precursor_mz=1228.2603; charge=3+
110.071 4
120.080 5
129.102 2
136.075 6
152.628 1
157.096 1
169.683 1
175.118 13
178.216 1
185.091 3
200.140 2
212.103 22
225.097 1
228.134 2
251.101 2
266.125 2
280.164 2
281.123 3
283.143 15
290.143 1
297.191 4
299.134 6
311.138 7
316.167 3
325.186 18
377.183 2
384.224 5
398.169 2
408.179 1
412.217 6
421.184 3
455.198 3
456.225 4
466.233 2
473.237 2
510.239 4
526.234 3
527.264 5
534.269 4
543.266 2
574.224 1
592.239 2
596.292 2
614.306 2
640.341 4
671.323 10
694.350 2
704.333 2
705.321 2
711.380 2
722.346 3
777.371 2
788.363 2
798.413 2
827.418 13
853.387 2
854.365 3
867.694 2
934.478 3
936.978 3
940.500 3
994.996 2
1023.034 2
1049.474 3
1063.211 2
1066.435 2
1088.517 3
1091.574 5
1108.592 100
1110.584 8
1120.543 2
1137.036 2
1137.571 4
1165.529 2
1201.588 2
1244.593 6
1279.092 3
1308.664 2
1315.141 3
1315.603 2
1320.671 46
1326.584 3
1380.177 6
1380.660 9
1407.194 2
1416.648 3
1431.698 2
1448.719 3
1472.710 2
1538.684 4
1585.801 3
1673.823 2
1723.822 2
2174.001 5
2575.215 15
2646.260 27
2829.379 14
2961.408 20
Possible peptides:
1) FYSPNIMALASSQVGEDSLSHQPDPAIGVHLMDR 99%
Chemical formula: C160H248N44O52S2 | Theoretical neutral mass: 3681.7556 Da | Precursor mass error: +1.0 ppm | Cleavages seen: 21 of 33 | Residues the ladder does not order: F1-Y2, P4-I6, A10-S11, S12-Q13, G15-D17, S18-S20, P23-D24, P25-A26, G28-V29
Assignments: 1108.592 y10 | 1320.671 y12 | 2646.260 y25 | 212.103 PN internal | 2961.408 y28 | 325.186 PNI internal | 2575.215 b24 | 283.143 a2 | 827.418 y7 | 175.118 y1 | 671.323 y5 | 311.138 b2 | 1380.177 y26++ | 299.134 SPN internal | 136.075 immonium Y | 412.217 SPNI internal | 1244.593 y23++ | 2174.001 y20 | 1091.574 y10-NH3 | 527.264 PNIMA internal | 120.080 immonium F | 456.225 PNIM internal | 534.269 y4 | 110.071 immonium H | 316.167 IMA internal | 1448.719 y13 | 1585.801 y14 | 940.500 y8 | 1279.092 b24-H2O++ | 1315.141 y25-NH3++ | 421.184 y3 | 281.123 SPN-H2O internal | 936.978 y17++ | 185.091 SP internal | 722.346 b6 | 398.169 b3 | 1431.698 y13-NH3 | 1137.036 y21++ | 694.350 a6 | 1407.194 y27-NH3++ | 592.239 b5-NH3 | 228.134 NI internal | 1472.710 y28-NH3++ | 129.102 VG-CO internal | 853.387 b7 | 200.140 NI-CO internal | 251.101 YS internal | 704.333 b6-H2O | 266.125 HQ internal | 705.321 b6-NH3 | 377.183 y6-NH3++ | 157.096 VG internal | 290.143 y2 | 225.097 SH internal

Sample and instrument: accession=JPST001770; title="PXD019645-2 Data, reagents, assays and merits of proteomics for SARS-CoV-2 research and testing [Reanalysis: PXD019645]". Digestion enzyme: trypsin. The instrument used was Orbitrap Fusion Lumos.